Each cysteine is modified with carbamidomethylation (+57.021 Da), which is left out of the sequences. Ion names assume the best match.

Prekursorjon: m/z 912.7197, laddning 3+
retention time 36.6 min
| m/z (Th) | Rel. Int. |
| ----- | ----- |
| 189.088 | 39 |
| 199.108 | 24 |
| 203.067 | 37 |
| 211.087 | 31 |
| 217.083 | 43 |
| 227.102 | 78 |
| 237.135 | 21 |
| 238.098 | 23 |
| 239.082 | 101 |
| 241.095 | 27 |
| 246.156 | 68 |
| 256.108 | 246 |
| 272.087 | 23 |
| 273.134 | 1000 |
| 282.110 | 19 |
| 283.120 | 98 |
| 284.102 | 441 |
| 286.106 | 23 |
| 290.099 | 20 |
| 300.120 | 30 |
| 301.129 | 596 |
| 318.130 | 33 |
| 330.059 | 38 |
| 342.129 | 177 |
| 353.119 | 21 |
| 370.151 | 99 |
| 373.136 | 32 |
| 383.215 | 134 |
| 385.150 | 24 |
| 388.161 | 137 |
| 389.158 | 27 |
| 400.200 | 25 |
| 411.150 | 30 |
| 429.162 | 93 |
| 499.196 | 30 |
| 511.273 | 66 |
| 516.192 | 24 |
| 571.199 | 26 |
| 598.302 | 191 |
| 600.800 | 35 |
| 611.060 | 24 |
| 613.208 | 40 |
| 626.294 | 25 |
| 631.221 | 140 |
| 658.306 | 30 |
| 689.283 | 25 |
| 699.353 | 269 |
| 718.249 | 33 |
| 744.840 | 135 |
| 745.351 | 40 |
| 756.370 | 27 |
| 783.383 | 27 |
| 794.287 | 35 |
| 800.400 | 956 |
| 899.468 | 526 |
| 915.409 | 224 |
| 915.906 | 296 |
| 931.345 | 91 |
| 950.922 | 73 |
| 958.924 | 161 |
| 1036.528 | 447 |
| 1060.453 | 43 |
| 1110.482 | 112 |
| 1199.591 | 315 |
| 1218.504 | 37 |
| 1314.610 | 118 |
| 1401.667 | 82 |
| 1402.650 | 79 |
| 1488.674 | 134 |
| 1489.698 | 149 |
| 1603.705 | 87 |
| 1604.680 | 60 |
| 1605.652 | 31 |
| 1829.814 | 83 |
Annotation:
ion	m/z
y2	246.156
y3	383.215
y4	511.273
y5	598.302
y6	699.353
y7	800.400
y8	899.468
y9	1036.528
y10	1199.591
y11	1314.610
y13	1488.674
y13^2	744.840
y14	1603.705
y16	1829.814
y16^2	915.409
y17^2	958.924
y20^2	1110.482
y22^2	1218.504
b2	301.129
b3	388.161
y7-NH3	783.383
b2-H2O	283.120
b2-NH3	284.102
b3-H2O	370.151
b4-H2O	499.196
a2	273.134
int(TS)	189.088
int(PE-CO)	199.108
int(SD)	203.067
int(SE)	217.083
int(PE)	227.102
int(HV)	237.135
int(SDS-H2O)	272.087
int(DSP-H2O)	282.110
int(SDS)	290.099
int(DSP)	300.120
int(SET)	318.130
int(PED)	342.129
int(YHV)	400.200
int(DSPE)	429.162
int(PEDSS)	516.192
int(PEDSSD)	631.221
y16^2 M+1	915.906
Best hit: NWSETSDSPEDSSDYHVTTSQHAR (0.99)
Modified residues: none | Formula: C112H162N34O47 | Monoisotopic mass: 2735.1332 Da | Intensity explained: 83% | Protein match: Translation initiation factor IF-2 (infB, A6TEI7) | Position in protein: 218-241 | Organism: Klebsiella pneumoniae | Neutral mass: 2735.137 Da | Order not fixed by the main ion series: N1-W2, T5-D7, P9-E10, A23-R24

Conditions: The sample derives from Klebsiella pneumoniae. Recorded for this sample: extract: phosphopeptide enrichment. enzyme=trypsin. Source instrument: TripleTOF 5600.